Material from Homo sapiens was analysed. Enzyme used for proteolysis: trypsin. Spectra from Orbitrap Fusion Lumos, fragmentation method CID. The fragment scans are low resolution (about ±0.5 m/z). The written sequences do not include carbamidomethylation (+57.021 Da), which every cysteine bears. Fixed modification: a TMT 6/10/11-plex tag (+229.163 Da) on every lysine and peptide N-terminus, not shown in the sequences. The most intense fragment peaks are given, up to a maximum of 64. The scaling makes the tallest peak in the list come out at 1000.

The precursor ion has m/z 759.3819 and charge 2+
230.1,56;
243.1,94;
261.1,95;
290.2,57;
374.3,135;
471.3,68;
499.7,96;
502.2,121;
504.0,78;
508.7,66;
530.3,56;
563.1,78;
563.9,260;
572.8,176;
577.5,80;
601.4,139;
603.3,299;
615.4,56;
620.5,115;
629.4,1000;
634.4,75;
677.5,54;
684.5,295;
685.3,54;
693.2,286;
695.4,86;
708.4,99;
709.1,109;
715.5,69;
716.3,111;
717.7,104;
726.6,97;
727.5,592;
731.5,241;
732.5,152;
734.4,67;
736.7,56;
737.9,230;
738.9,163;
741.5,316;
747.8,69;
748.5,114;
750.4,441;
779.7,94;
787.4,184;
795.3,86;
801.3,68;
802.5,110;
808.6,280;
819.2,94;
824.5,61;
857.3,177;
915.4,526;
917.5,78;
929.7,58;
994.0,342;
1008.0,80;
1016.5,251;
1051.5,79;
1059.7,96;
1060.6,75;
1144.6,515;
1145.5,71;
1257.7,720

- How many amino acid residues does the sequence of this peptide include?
  It has 11 residues.

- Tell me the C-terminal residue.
  Asparagine (N).

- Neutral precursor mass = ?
  1516.749 Da, found by subtracting 1.00728 from the m/z and multiplying the difference by 2.

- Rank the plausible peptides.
  NWADAQTQIQN - near certain, 99%

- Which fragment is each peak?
  y2 +QN = 261.1, y3 +I = 374.3, y4 +Q = 502.2, y5 +T = 603.3, y7 +AQ = 802.5, y8 +D = 917.5, b2 +NW = 530.3, b3 +A = 601.4, b4 +D = 716.3, b5 +A = 787.4, b6 +Q = 915.4, b7 +T = 1016.5, b8 +Q = 1144.6, b9 +I = 1257.7, y2-H2O = 243.1, prec-H2O²⁺ = 750.4, b8+i = 1145.5